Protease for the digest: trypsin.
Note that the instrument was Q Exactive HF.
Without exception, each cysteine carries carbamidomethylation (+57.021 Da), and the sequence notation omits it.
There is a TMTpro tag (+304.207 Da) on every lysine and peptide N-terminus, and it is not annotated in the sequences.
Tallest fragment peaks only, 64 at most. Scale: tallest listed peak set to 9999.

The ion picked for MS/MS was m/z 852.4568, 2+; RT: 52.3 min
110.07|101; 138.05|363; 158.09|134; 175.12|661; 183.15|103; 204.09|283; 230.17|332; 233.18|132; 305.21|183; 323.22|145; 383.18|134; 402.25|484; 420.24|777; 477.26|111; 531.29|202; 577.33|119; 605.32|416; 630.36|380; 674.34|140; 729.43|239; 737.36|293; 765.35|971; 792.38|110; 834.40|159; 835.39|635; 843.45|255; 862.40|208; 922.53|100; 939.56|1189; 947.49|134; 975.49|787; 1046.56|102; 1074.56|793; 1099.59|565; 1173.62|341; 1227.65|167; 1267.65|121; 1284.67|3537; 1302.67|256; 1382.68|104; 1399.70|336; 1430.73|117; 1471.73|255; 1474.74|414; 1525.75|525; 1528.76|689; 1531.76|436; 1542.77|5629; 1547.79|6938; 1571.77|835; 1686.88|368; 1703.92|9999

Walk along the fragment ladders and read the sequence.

With a charge of 2+, the precursor at m/z 852.4568 amounts to 1702.899 Da as a neutral molecule.

y-ion ladder, read starting at the C-terminus, from H2O plus a proton (19.018):
y1 175.12: +156.10 = R
y3 402.25: +227.13 = a gap that may be A + R, or L/I + N, or Q + V (this step gives no order)
y4 531.29: +129.04 = E
y5 630.36: +99.07 = V
y6 729.43: +99.07 = V
y8 939.56: +210.13 = a gap that may be L/I + P (this step gives no order)
y9 1099.59: +160.03 = C(+57.02)
y10 1227.65: +128.06 = Q
y11 1284.67: +57.02 = G
Taking the last y ion from MH+ leaves 419.24 = D with the terminal +304.21

Reading the b ions from the N-terminus, with a proton (1.007) as the start:
b1 420.24: +419.23 = D with the terminal +304.21
b2 477.26: +57.02 = G
b3 605.32: +128.06 = Q
b4 765.35: +160.03 = C(+57.02)
b5 862.40: +97.05 = P
b6 975.49: +113.09 = L/I
b7 1074.56: +99.07 = V
b8 1173.62: +99.06 = V
b9 1302.67: +129.05 = E
b10 1430.73: +128.06 = Q
Subtracting water and the last b ion from MH+: 255.17 = a gap that may be R + V (this step gives no order)

Given the precursor mass, the b ion at 1430.73 and the y ion at 175.12 break bonds that are 99.06 apart: V

Peptide matched to the spectrum: DGQCPLVVEQVR, computed mass 1702.900 Da. The steps do not tell L from I, so the letters chosen there are not shown by the ladders.

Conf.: 99%
Fragment matches:
mz,ion
158.09,y1-NH3
175.12,y1
305.21,tag ion
402.25,y3
420.24,b1
477.26,b2
531.29,y4
577.33,a3
605.32,b3
630.36,y5
729.43,y6
737.36,a4
765.35,b4
843.45,parent-H2O^2+
862.40,b5
922.53,y8-NH3
939.56,y8
947.49,a6
975.49,b6
1046.56,a7
1074.56,b7
1099.59,y9
1173.62,b8
1227.65,y10
1267.65,y11-NH3
1284.67,y11
1302.67,b9
1430.73,b10